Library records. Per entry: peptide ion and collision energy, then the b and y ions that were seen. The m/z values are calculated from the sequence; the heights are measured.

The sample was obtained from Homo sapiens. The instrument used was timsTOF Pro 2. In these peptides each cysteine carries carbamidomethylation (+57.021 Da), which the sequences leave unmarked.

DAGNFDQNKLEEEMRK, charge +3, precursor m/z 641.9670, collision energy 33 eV
434.254 39.43 [y3]
505.204 29.66 [b5]
563.297 38.48 [y4]
620.231 37.87 [b6]
652.835 47.31 [y10^2]
692.340 52.05 [y5]
710.348 70.02 [y11^2]
783.883 100.00 [y12^2]
821.382 76.03 [y6]
840.904 28.08 [y13^2]
869.415 65.62 [y14^2]
934.466 40.38 [y7]
1062.561 19.56 [y8]

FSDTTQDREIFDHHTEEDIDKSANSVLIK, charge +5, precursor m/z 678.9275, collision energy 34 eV
235.108 74.17 [b2]
350.135 33.74 [b3]
373.281 65.82 [y3]
472.349 42.92 [y4]
480.298 78.32 [y9^2]
537.811 68.75 [y10^2]
559.381 63.33 [y5]
594.353 100.00 [y11^2]
673.424 60.40 [y6]
744.461 59.57 [y7]
780.909 69.19 [y14^2]
831.493 44.58 [y8]
959.588 42.09 [y9]
968.492 43.75 [y17^2]
980.427 20.84 [b16^2]
1074.615 37.08 [y10]
1220.603 45.41 [y21^2]
1359.599 36.25 [b23^2]

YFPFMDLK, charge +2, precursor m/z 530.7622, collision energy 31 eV
260.197 100.00 [y2]
311.139 83.79 [b2]
375.224 92.19 [y3]
506.264 86.38 [y4]
653.333 71.44 [y5]
750.385 68.16 [y6]

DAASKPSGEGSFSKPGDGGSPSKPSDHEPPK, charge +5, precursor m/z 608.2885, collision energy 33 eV
341.218 79.44 [y3]
450.707 100.00 [b10^2]
453.719 70.31 [y8^2]
473.235 55.71 [b5]
494.223 60.25 [b11^2]
607.320 45.21 [y5]
609.809 59.38 [y11^2]
653.325 69.38 [y12^2]
657.320 45.65 [b7]
710.347 56.64 [y14^2]
714.342 29.69 [b8]
796.371 71.68 [y16^2]
843.384 78.52 [b9]
844.897 62.55 [y17^2]
900.406 40.65 [b10]
906.432 29.22 [y8]

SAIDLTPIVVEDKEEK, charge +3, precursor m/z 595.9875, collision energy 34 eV
276.155 95.56 [y2]
387.187 96.48 [b4]
405.198 42.04 [y3]
488.253 71.24 [y8^2]
593.322 100.00 [y10^2]
601.319 60.16 [b6]
643.846 80.96 [y11^2]
648.320 61.08 [y5]
700.388 69.92 [y12^2]
757.901 51.32 [y13^2]
777.362 57.08 [y6]
876.431 69.92 [y7]
975.499 59.72 [y8]
1088.583 50.00 [y9]
1185.636 64.60 [y10]
1286.684 34.08 [y11]

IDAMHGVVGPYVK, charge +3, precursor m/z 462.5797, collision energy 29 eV
246.181 39.99 [y2]
478.272 51.12 [y9^2]
506.297 82.96 [y4]
543.792 56.69 [y10^2]
563.319 49.27 [y5]
579.310 63.72 [y11^2]
625.276 22.96 [b6]
636.824 100.00 [y12^2]
662.387 39.99 [y6]
724.345 49.63 [b7]
761.456 23.71 [y7]
818.477 79.25 [y8]
880.435 35.18 [b9]
955.536 21.85 [y9]

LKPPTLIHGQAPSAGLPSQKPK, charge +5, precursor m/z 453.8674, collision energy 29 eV
244.166 75.73 [y2]
294.179 69.43 [y5^2]
342.706 89.79 [y6^2]
372.261 100.00 [y3]
436.292 62.60 [b4]
500.319 35.42 [y4]
537.340 74.27 [b5]
578.846 58.25 [b11^2]
587.351 51.95 [y5]
684.404 64.06 [y6]
808.449 56.79 [y16^2]
915.515 57.28 [y18^2]
925.547 33.01 [y9]

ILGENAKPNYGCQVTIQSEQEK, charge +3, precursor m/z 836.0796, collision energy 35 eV
227.175 37.40 [b2]
284.197 42.50 [b3]
374.677 61.77 [y6^2]
404.214 28.32 [y3]
413.239 32.57 [b4]
527.282 22.09 [b5]
531.277 30.32 [y9^2]
595.307 49.58 [y10^2]
598.320 22.09 [b6]
620.289 36.82 [y5]
659.316 43.63 [b12^2]
675.322 34.57 [y11^2]
723.346 52.15 [b13^2]
726.414 41.36 [b7]
748.347 84.72 [y6]
772.880 33.42 [b14^2]
823.404 38.53 [b15^2]
861.431 32.86 [y7]
879.946 32.01 [b16^2]
890.912 39.09 [y15^2]
954.960 31.15 [y16^2]
962.479 100.00 [y8]
1047.500 38.53 [y18^2]
1061.547 34.28 [y9]
1100.573 12.74 [b10]
1112.021 37.67 [y19^2]
1140.532 39.38 [y20^2]
1180.563 31.45 [b21^2]
1189.606 32.30 [y10]
1197.074 43.92 [y21^2]
1349.637 18.13 [y11]

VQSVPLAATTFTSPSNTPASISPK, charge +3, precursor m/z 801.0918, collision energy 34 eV
228.134 100.00 [b2]
315.166 65.92 [b3]
331.198 61.38 [y3]
414.235 58.20 [b4]
549.793 76.37 [y11^2]
695.409 59.08 [b7]
699.404 53.61 [y7]
717.367 96.39 [y14^2]
1185.611 27.73 [y12]
1286.659 4.54 [y13]

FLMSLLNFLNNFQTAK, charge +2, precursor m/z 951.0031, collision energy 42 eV
261.160 74.37 [b2]
392.200 78.22 [b3]
708.367 100.00 [y6]
822.410 39.75 [y7]
935.495 65.38 [y8]
1082.563 50.63 [y9]